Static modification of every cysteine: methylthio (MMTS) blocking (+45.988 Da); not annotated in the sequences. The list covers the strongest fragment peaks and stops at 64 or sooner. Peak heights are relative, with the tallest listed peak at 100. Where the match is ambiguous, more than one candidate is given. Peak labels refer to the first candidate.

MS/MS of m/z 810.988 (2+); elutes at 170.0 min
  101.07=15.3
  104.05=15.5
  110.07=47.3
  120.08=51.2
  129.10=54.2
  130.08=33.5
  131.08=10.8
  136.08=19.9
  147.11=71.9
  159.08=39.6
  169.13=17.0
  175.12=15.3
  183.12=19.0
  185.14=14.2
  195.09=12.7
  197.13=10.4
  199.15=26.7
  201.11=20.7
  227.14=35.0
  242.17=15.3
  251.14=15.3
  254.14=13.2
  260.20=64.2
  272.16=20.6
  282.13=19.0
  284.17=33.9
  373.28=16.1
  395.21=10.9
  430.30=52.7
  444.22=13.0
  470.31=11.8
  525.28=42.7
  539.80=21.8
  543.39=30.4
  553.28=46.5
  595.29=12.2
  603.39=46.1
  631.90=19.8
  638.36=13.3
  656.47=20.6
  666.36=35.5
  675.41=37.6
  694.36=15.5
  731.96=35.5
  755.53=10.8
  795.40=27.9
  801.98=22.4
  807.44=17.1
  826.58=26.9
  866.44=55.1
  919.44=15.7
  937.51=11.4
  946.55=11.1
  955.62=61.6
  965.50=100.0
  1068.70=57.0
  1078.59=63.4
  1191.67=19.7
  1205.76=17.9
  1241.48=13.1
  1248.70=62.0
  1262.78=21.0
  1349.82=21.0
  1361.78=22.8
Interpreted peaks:
147.11  y1 +K
260.20  y2 +L
373.28  y3 +L
430.30  y4 +G
543.39  y5 +L
656.47  y6 +I
755.53  y7 +V
826.58  y8 +A
955.62  y9 +E
1068.70  y10 +L
1205.76  y11 +H
603.39  y11^2+
1262.78  y12 +G
631.90  y12^2+
1349.82  y13 +S
675.41  y13^2+
731.96  y14^2+ +L
272.16  b3 +SAL
553.28  b6 +SGH
666.36  b7 +L
795.40  b8 +E
866.44  b9 +A
965.50  b10 +V
1078.59  b11 +I
539.80  b11^2+
1191.67  b12 +L
1248.70  b13 +G
1361.78  b14 +L
131.08  a2
525.28  a6
638.36  a7
937.51  a10
801.98  prec-18^2+
195.09  int GH
395.21  int LSGH
110.07  H immonium
Peptide call: SALSGHLEAVILGLLK (0.99)
Theoretical neutral mass: 1619.9610 Da
Matched intensity: 68%
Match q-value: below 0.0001
Neutral mass: 1619.961 Da
Residues whose order the peaks leave open: S1-A2

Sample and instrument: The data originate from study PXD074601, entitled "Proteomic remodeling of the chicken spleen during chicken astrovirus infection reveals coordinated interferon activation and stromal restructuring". The biological source of the sample is Gallus gallus. The sample: strain: specific-pathogen-free White Leghorn; material: spleen; time: 4 days post-infection. The protease used was trypsin. What were the spectra measured on? Q Exactive.